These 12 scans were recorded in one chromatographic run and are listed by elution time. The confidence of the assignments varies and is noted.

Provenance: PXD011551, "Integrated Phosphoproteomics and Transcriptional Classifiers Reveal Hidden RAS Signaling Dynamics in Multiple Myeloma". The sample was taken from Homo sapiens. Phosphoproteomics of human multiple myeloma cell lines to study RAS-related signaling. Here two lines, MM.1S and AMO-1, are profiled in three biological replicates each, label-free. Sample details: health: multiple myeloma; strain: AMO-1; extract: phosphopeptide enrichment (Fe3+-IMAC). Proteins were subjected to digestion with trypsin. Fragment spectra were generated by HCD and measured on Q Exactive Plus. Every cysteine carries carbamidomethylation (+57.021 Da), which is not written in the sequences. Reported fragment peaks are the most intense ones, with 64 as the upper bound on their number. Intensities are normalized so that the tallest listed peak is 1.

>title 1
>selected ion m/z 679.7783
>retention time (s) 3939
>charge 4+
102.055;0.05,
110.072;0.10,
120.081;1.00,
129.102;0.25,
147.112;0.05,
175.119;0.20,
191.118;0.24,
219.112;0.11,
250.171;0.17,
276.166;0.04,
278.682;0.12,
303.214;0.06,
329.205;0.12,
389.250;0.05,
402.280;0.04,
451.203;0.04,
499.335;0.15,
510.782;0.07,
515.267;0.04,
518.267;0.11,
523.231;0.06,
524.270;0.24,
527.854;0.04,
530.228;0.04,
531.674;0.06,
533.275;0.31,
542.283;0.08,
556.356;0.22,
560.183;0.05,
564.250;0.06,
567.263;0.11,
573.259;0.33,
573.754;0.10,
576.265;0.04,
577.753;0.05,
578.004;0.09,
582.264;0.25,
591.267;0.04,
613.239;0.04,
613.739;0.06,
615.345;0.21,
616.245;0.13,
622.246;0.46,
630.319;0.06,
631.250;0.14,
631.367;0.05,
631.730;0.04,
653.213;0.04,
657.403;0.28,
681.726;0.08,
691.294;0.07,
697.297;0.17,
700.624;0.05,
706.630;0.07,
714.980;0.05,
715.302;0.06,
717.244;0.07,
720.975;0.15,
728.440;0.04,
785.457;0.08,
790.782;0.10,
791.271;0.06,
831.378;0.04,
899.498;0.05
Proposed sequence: T[Phospho]KFAS[Phospho]DDEHDEHDENGATGPVKR with an M+1 precursor
Match confidence: 90%
Chemical formula: C105H161N33O48P2; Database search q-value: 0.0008; Protein's organism: Homo sapiens; Order taken from the database: T1-E8, H9-E14
Assignments:
immonium E 102.06
immonium H 110.07
immonium F 120.08
y1 175.12
y4^2+ 250.17
y5^2+ 278.68
y2 303.21
y6^2+ 329.21
y3 402.28
y4 499.34
y5 556.36
y6 657.40
y7 728.44
y8 785.46
y15^2+ 831.38
y9 899.50

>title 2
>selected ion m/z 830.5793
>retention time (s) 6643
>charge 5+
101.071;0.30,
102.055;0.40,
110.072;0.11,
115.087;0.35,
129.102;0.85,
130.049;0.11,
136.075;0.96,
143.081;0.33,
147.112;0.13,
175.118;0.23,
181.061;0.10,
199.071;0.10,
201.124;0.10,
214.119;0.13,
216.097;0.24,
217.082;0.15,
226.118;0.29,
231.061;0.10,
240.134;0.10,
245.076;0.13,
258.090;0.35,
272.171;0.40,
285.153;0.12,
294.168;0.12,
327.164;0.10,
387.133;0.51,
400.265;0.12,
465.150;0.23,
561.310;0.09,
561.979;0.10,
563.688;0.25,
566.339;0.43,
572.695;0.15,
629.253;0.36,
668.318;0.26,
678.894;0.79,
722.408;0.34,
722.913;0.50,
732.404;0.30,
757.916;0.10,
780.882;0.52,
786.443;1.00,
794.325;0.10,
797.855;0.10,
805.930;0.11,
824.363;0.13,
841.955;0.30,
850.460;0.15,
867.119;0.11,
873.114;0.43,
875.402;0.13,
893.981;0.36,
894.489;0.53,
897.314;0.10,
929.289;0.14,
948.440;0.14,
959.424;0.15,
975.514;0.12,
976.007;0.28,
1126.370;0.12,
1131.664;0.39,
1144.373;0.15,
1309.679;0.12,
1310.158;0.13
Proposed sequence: RHS[Phospho]S[Phospho]VSDSQPCEPPSVGTEYSQGASPQPQHQLKKPR with an M+2 precursor
Match confidence: 80%
Alternatives: RHS[Phospho]SVS[Phospho]DSQPCEPPSVGTEYSQGASPQPQHQLKKPR with an M+2 precursor 5%
Protein's organism: Homo sapiens
Assignments for the leading candidate:
immonium Q 101.07
immonium E 102.06
immonium H 110.07
immonium Y 136.08
y1 175.12
internal-SQ 216.10
internal-QP 226.12
internal-PC 258.09
y2 272.17
b2 294.17
internal-PCE 387.13
y3 400.27
b7^2+ 465.15
b9-18^2+ 563.69
y9^2+ 566.34
b9^2+ 572.70
b5-98 629.25
y11^2+ 678.89
y12^2+ 722.41
y12^2+ 13C 722.91
y14^2+ 786.44
y15-17^2+ 841.96
y15^2+ 850.46
y24^3+ 873.11
y16^2+ 893.98
y16^2+ 13C 894.49
b15-18^2+ 897.31
b7 929.29
y17^2+ 975.51
b9-18 1126.37
y9 1131.66
b9 1144.37

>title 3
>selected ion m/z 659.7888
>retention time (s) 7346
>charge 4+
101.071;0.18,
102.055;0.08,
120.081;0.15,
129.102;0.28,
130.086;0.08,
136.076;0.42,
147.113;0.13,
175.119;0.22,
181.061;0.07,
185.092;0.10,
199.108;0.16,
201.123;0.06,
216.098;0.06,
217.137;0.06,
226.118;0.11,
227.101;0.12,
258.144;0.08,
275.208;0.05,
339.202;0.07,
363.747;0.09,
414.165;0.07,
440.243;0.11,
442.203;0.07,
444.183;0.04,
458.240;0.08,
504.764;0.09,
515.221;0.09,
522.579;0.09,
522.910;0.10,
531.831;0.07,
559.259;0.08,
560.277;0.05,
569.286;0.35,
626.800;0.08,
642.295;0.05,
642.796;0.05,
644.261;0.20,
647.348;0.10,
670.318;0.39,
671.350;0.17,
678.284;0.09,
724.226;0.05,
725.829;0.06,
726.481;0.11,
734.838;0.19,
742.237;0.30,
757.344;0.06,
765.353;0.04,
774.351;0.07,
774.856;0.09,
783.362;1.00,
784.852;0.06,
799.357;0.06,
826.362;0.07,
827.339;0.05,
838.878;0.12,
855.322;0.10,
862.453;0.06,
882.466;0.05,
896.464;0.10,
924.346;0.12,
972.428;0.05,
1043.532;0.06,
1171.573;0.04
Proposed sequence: SRS[Phospho]ESDLSQPESDEEGYALSGRR with an M+1 precursor
Match confidence: 50%
Alternatives: S[Phospho]RSESDLSQPESDEEGYALSGRR with an M+1 precursor 40%; SRSES[Phospho]DLSQPESDEEGYALSGRR with an M+1 precursor 10%
Protein's organism: Homo sapiens
Assignments for the leading candidate:
immonium Q 101.07
immonium E 102.06
y3^3+ 130.09
immonium Y 136.08
y1 175.12
internal-PE-28 199.11
internal-LS 201.12
internal-SQ 216.10
internal-QP 226.12
internal-PE 227.10
internal-LSG 258.14
y8^2+ 440.24
b4-98 442.20
y9^2+ 504.76
y14^3+ 522.58
y14^3+ 13C 522.91
y10-18^2+ 560.28
y10^2+ 569.29
y11^2+ 626.80
b6-98 644.26
y12^2+ 670.32
b6-18 724.23
y13-18^2+ 725.83
y13^2+ 734.84
b6 742.24
b7-98 757.34
y14-18^2+ 774.35
y14-17^2+ 774.86
y14^2+ 783.36
y15-17^2+ 838.88
b7 855.32
y8-17 862.45
b8-18 924.35
b9-98 972.43

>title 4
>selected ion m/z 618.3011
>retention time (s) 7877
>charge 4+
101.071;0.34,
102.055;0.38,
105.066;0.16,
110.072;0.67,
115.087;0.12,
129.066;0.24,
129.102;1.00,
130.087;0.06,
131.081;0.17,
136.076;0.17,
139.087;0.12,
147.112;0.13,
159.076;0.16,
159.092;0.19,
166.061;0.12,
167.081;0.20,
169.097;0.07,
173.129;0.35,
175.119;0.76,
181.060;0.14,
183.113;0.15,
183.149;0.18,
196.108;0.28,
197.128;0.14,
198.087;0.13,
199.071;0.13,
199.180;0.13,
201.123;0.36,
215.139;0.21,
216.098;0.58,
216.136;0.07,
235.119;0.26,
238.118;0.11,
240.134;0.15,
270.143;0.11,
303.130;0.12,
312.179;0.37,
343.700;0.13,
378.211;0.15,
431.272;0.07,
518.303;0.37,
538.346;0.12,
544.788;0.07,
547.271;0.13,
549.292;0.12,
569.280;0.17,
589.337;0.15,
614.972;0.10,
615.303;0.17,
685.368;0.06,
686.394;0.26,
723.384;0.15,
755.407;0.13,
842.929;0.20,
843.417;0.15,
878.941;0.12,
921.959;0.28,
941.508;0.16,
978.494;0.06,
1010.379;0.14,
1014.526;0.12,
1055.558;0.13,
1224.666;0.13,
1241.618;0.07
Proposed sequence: LSSQISAGEEKWNSVS[Phospho]PASAGKR with an M+1 precursor
Match confidence: 99%
Chemical formula: C101H166N31O39P; Protein's organism: Homo sapiens; Order taken from the database: L1-S2, S3-S16, A20-K22
Assignments:
immonium Q 101.07
immonium E 102.06
immonium W 159.09
a2 173.13
y1 175.12
b2-18 183.11
internal-SAG-18 198.09
b2 201.12
internal-SAG 216.10
b3-18 270.14
internal-SSQ 303.13
y7^2+ 343.70
y8-98^2+ 378.21
y4 431.27
y5 518.30
y6 589.34
y13-98^2+ 685.37
y7 686.39
y8-98 755.41
y16-98^2+ 842.93
y18-98^2+ 921.96
y10-98 941.51
y19-98^2+ 978.49
y11-98 1055.56

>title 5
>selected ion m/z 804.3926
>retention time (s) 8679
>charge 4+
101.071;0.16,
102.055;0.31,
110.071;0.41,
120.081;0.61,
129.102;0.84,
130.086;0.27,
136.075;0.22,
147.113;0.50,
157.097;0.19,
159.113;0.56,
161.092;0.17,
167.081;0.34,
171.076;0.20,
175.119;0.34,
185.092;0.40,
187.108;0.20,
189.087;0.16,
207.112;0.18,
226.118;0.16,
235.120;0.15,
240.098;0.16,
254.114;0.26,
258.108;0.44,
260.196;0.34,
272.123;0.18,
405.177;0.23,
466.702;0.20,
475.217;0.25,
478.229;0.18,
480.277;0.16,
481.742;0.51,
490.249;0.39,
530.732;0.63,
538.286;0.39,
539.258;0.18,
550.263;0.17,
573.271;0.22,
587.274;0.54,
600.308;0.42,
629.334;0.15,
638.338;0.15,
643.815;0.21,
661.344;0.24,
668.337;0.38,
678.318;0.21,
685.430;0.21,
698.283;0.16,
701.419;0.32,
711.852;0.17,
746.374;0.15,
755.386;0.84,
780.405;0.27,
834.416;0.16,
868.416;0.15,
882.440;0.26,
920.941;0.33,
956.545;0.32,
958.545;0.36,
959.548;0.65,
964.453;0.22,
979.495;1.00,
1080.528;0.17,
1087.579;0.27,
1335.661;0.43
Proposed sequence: SVSTRS[Phospho]PHQLLSPSSFSPSATPSQKYNSR with an M+1 precursor
Match confidence: 50%
Alternatives: SVS[Phospho]TRSPHQLLSPSSFSPSATPSQKYNSR with an M+1 precursor 30%; SVST[Phospho]RSPHQLLSPSSFSPSATPSQKYNSR with an M+1 precursor 15%
Protein's organism: Homo sapiens
Assignments for the leading candidate:
immonium Q 101.07
immonium H 110.07
immonium F 120.08
immonium Y 136.08
internal-SP-28 157.10
a2 159.11
internal-ST-28 161.09
internal-SP-18 167.08
internal-ST-18 171.08
y1 175.12
internal-SP 185.09
b2 187.11
internal-ST 189.09
internal-PH 235.12
internal-SPS-18 254.11
internal-SPS 272.12
b8^2+ 466.70
b9-98^2+ 481.74
y8^2+ 490.25
b9^2+ 530.73
b10-98^2+ 538.29
y4 539.26
b10^2+ 587.27
b6-98 600.31
b12-98^2+ 638.34
b11^2+ 643.82
y12^2+ 668.34
b6 698.28
y13^2+ 711.85
b8-98 834.42
y7 882.44
y17^2+ 920.94
y18^2+ 964.45
y8 979.50
y12 1335.66

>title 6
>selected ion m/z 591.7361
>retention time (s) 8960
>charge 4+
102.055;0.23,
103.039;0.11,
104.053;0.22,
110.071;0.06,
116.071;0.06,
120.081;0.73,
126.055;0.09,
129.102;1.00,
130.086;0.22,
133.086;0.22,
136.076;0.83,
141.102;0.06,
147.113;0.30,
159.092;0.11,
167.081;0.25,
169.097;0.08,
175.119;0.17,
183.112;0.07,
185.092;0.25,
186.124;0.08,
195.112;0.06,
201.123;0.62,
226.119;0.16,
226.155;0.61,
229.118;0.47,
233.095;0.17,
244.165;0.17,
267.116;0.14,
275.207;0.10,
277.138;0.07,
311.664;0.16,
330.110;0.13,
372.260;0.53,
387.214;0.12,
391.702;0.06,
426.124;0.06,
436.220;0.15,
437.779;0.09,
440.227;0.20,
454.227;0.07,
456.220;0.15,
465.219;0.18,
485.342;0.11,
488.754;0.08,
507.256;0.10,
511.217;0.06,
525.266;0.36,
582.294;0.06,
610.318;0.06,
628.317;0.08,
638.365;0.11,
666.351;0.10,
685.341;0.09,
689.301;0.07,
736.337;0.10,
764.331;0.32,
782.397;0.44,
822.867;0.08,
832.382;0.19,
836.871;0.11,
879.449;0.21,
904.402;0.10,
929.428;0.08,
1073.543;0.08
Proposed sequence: VEMYS[Phospho]GS[Phospho]DDDDDFNKLPKK with an M+1 precursor
Match confidence: 50%
Alternatives: VEMY[Phospho]S[Phospho]GSDDDDDFNKLPKK with an M+1 precursor 20%; VEMY[Phospho]SGS[Phospho]DDDDDFNKLPKK with an M+1 precursor 20%
Protein's organism: Homo sapiens
Assignments for the leading candidate:
immonium E 102.06
immonium M 104.05
immonium F 120.08
y1-18 129.10
y1-17 130.09
immonium Y 136.08
y1 147.11
a2 201.12
b2 229.12
y2 275.21
y3 372.26
y7^2+ 437.78
y4 485.34
y10^2+ 610.32

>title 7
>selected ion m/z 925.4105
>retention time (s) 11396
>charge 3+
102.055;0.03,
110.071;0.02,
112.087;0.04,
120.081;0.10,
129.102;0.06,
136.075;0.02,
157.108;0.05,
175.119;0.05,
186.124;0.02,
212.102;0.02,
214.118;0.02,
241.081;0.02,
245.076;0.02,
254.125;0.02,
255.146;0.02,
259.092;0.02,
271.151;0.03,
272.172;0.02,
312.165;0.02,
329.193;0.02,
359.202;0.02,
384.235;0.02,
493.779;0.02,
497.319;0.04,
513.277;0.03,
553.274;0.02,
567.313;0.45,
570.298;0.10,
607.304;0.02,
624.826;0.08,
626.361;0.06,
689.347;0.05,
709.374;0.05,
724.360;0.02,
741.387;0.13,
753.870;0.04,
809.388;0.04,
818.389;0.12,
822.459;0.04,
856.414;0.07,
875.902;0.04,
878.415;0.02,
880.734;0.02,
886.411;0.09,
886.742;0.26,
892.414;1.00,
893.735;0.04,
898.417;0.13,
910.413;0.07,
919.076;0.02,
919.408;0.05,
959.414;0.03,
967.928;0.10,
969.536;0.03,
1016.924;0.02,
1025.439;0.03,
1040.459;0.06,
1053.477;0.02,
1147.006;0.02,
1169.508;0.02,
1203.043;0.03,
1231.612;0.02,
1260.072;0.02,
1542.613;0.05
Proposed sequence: RNLLEDDS[Phospho]DEEEDFFLRGPSGPR with an M+1 precursor
Match confidence: 99%
Chemical formula: C114H174N33O46P; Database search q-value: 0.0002; Protein's organism: Homo sapiens; Order taken from the database: R1-N2, F15-R17, P19-S20
Assignments:
immonium E 102.06
immonium R-17 112.09
immonium F 120.08
y1-18 157.11
y1 175.12
internal-EE-18 241.08
internal-ED 245.08
b2-17 254.13
y2-17 255.15
internal-EE 259.09
b2 271.15
y2 272.17
y3-17 312.17
y3 329.19
b3 384.24
y9^2+ 493.78
b4 497.32
y5 513.28
y6-17 553.27
y10^2+ 567.31
y6 570.30
y11^2+ 624.83
b5 626.36
y12^2+ 689.35
y7-17 709.37
b6-17 724.36
b6 741.39
y13^2+ 753.87
y14-18^2+ 809.39
y14^2+ 818.39
y8-17 822.46
b7 856.41
y15^2+ 875.90
precursor-98^3+ 892.41
y16-98^2+ 910.41
precursor-18^3+ 919.08
precursor-18^3+ 13C 919.41
y17-98^2+ 967.93
y17^2+ 1016.92
y18-98^2+ 1025.44
b9-98 1040.46
b17-98^2+ 1053.48
b10-98 1169.51
y21-98^2+ 1203.04
y11-17 1231.61
y22-98^2+ 1260.07
b13-98 1542.61

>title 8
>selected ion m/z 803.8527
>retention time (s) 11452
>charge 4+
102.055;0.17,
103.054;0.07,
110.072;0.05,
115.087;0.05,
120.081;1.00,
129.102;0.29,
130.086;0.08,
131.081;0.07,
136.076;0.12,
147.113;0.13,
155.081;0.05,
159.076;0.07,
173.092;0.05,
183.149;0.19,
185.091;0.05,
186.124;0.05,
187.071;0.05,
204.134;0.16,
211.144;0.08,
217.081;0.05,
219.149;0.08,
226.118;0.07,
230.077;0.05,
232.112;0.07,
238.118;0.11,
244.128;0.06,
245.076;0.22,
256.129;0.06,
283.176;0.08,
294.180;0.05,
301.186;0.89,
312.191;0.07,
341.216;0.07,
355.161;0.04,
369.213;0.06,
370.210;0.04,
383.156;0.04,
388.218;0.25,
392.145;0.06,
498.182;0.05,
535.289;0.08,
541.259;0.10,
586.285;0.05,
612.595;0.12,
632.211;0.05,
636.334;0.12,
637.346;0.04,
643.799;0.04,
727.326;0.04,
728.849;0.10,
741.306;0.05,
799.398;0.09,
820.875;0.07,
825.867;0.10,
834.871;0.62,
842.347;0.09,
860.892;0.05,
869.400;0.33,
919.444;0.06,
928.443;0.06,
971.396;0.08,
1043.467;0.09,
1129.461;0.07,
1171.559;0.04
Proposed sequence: ASPITNDGEDEFVPS[Phospho]DGLDKDEYTFSPGK with an M+2 precursor
Match confidence: 98%
Chemical formula: C136H201N32O56P; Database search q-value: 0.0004; Protein's organism: Homo sapiens; Order taken from the database: A1-S2, T5-E11, F12-V13, P14-D16, G17-L18
Assignments:
immonium E 102.06
immonium F 120.08
y1-18 129.10
y1-17 130.09
a2 131.08
immonium Y 136.08
y1 147.11
internal-PG 155.08
b2 159.08
internal-PI-28 183.15
internal-SP 185.09
y2-18 186.12
internal-GE 187.07
y2 204.13
internal-PI 211.14
internal-ED-28 217.08
internal-ND 230.08
b3-18 238.12
internal-DK 244.13
internal-ED 245.08
b3 256.13
y3-18 283.18
internal-PIT-18 294.18
y3 301.19
internal-PIT 312.19
a4 341.22
b4 369.21
y4-18 370.21
y4 388.22
internal-DEF 392.15
y5 535.29
internal-PITND 541.26
y10^2+ 586.29
y16^3+ 612.60
y6 636.33
y11^2+ 643.80
y13^2+ 728.85
y7 799.40
y15-98^2+ 820.88
y16-98^2+ 869.40
y8 928.44
y9 1043.47
b11 1129.46
y10 1171.56

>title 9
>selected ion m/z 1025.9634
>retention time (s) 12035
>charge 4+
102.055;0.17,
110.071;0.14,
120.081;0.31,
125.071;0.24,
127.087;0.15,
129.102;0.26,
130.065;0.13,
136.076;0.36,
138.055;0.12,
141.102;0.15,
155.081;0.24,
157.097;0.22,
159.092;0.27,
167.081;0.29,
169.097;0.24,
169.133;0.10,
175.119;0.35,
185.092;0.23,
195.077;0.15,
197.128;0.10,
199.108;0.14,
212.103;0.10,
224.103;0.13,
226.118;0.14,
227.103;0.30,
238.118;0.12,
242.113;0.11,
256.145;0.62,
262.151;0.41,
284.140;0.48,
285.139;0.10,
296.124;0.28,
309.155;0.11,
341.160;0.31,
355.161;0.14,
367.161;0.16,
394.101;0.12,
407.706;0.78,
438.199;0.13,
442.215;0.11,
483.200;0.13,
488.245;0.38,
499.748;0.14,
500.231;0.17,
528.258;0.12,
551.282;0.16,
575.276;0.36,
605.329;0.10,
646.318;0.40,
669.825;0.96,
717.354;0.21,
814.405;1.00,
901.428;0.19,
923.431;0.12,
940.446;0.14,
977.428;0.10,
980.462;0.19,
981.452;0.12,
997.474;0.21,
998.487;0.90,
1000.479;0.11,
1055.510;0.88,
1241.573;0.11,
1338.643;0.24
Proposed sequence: QSHFPETLGPPSASS[Phospho]PES[Phospho]PVLAASPEPWGPSPAASPESR with an M+2 precursor
Match confidence: 25%
Alternatives: QSHFPETLGPPSASS[Phospho]PESPVLAAS[Phospho]PEPWGPSPAASPESR with an M+2 precursor 15%; QSHFPETLGPPSASSPES[Phospho]PVLAAS[Phospho]PEPWGPSPAASPESR with an M+2 precursor 15%; QSHFPETLGPPS[Phospho]ASS[Phospho]PESPVLAASPEPWGPSPAASPESR with an M+2 precursor 5%
Assignments for the leading candidate:
immonium E 102.06
immonium H 110.07
immonium F 120.08
internal-GP-28 127.09
internal-PA-28 141.10
internal-GP 155.08
internal-PS-28 157.10
immonium W 159.09
internal-PS-18 167.08
internal-PA 169.10
internal-PV-28 169.13
y1 175.12
internal-PS 185.09
internal-PV 197.13
internal-PE-28 199.11
internal-GPS-18 224.10
internal-PE 227.10
internal-GPS 242.11
internal-PW-28 256.15
y2 262.15
internal-PW 284.14
internal-PWG 341.16
internal-S[Phospho]PE 394.10
y8^2+ 407.71
y9-18^2+ 442.22
b4-17 483.20
y4 488.25
y10^2+ 499.75
b4 500.23
y11^2+ 528.26
y5 575.28
y6 646.32
y13^2+ 669.83
y7 717.35
y8 814.41
y9 901.43
b8-17 923.43
b8 940.45
y10-17 981.45
b9 997.47
y10 998.49
y11 1055.51
y13 1338.64

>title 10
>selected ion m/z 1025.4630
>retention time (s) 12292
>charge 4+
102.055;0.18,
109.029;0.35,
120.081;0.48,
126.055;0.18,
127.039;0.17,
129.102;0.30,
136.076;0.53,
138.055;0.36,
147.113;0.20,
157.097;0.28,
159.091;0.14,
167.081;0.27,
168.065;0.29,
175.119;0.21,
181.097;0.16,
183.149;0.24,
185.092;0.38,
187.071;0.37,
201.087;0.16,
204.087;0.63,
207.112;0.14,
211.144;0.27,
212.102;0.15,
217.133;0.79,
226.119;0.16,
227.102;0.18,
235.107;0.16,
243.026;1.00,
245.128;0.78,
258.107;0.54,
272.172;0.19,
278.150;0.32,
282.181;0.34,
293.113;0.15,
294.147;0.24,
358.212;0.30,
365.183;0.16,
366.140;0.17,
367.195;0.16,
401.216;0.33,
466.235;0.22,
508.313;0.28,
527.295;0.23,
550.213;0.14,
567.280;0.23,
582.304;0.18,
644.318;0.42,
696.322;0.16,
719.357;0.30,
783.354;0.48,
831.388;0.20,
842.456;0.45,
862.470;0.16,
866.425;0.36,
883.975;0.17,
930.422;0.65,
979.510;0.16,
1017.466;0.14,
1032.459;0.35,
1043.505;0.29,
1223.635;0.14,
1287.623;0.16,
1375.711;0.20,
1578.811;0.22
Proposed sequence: GEAYEPLAWNPEES[Phospho]TGGPHSAPPTAPSPFLFSETTAM[Oxidation]K with an M+1 precursor
Match confidence: 25%
Alternatives: GEAYEPLAWNPEESTGGPHSAPPTAPS[Phospho]PFLFSETTAM[Oxidation]K with an M+1 precursor 25%; GEAYEPLAWNPEESTGGPHS[Phospho]APPTAPSPFLFSETTAM[Oxidation]K with an M+1 precursor 15%; GEAYEPLAWNPEEST[Phospho]GGPHSAPPTAPSPFLFSETTAM[Oxidation]K with an M+1 precursor 10%
Assignments for the leading candidate:
immonium E 102.06
immonium F 120.08
y1-18 129.10
immonium Y 136.08
y1 147.11
immonium W 159.09
b2 187.07
internal-GGP 212.10
b3 258.11
internal-PLA 282.18
y2 294.15
internal-PFL 358.21
y3 365.18
internal-APPT 367.20
y4 466.24
b5 550.21
y5 567.28
internal-PLAWN 582.30
y11^2+ 644.32
y6 696.32
y7-64 719.36
y7 783.35
b8 831.39
y8-64 866.43
y8 930.42
y9-64 979.51
b9 1017.47
y9 1043.51
y11-64 1223.64
y11 1287.62

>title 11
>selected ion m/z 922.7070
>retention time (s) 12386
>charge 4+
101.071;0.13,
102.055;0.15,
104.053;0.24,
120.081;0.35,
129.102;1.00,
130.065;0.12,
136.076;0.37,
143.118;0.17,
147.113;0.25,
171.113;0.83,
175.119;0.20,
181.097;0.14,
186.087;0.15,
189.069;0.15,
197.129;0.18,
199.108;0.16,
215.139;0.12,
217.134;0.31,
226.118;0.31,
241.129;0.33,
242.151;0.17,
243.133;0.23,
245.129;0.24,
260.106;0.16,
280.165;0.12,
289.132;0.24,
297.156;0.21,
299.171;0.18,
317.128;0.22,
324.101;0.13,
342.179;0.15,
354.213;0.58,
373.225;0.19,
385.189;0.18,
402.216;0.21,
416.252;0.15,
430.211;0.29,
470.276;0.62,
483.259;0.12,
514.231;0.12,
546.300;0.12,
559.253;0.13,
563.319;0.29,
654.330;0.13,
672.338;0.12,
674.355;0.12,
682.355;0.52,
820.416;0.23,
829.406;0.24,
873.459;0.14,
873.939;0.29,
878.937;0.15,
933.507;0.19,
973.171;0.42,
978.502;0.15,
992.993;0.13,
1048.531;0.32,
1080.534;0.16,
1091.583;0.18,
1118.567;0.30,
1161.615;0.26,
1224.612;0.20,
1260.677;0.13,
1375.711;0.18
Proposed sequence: LGAGMLEPPFKPDPQAIYCKDVLDIEQFS[Phospho]TVK with an M+1 precursor
Match confidence: 70%
Alternatives: LGAGMLEPPFKPDPQAIYCKDVLDIEQFST[Phospho]VK with an M+1 precursor 30%
Protein's organism: Homo sapiens
Assignments for the leading candidate:
immonium Q 101.07
immonium E 102.06
immonium M 104.05
immonium F 120.08
y1-18 129.10
immonium Y 136.08
a2 143.12
y1 147.11
b2 171.11
internal-GAG 186.09
b3 242.15
internal-AGM 260.11
internal-PQA 297.16
b4 299.17
internal-GAGM 317.13
internal-PPF 342.18
internal-PFK 373.23
a5 402.22
y4-98 416.25
b5 430.21
internal-PPFK 470.28
y4 514.23
y5-98 563.32
b7-18 654.33
b7 672.34
internal-PPFKPD 682.36
y7-98 820.42
y8-98 933.51
y9-98 1048.53
y19-98^2+ 1118.57
y10-98 1161.62
y21-98^2+ 1224.61
y11-98 1260.68
y12-98 1375.71

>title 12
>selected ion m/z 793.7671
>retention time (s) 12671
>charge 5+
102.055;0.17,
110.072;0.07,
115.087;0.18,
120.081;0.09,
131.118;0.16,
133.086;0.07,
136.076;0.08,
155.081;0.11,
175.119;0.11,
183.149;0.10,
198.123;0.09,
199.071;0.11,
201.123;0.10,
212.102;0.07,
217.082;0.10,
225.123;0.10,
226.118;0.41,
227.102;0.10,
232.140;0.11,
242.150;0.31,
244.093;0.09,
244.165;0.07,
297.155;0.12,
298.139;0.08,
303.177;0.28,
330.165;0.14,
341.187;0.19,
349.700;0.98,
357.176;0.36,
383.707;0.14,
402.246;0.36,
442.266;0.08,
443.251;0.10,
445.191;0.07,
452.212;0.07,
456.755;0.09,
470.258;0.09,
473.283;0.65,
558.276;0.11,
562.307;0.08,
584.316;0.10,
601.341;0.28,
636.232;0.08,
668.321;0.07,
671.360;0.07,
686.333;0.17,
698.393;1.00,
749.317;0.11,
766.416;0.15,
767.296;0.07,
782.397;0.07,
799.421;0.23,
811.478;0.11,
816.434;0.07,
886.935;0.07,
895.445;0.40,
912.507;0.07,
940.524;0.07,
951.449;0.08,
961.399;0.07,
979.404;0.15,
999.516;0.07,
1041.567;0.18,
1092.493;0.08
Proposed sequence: LQDISELLATGAGLS[Phospho]ES[Phospho]EAEPDGDHNITELPQAVAGR with an M+1 precursor
Match confidence: 35%
Alternatives: LQDISELLAT[Phospho]GAGLS[Phospho]ESEAEPDGDHNITELPQAVAGR with an M+1 precursor 30%; LQDISELLAT[Phospho]GAGLSES[Phospho]EAEPDGDHNITELPQAVAGR with an M+1 precursor 25%
Protein's organism: Homo sapiens
Assignments for the leading candidate:
immonium E 102.06
immonium H 110.07
y1 175.12
internal-PQ-28 198.12
internal-SE-18 199.07
internal-IS 201.12
internal-SE 217.08
b2-17 225.12
internal-PQ 226.12
internal-EP 227.10
y2 232.14
b2 242.15
internal-QD 244.09
internal-PQA 297.16
internal-AEP 298.14
y3 303.18
internal-ISE 330.17
y7-17^2+ 341.19
y7^2+ 349.70
b3 357.18
y4 402.25
a4 442.27
internal-ISEL 443.25
internal-DISE 445.19
b4 470.26
y5 473.28
y6-17 584.32
y6 601.34
internal-PDGDHN 636.23
b6-18 668.32
b6 686.33
y7 698.39
b7-17 782.40
b7 799.42
y8 811.48
y17-17^2+ 886.94
y17^2+ 895.45
b8 912.51
y9 940.52
y18-17^2+ 951.45
y10 1041.57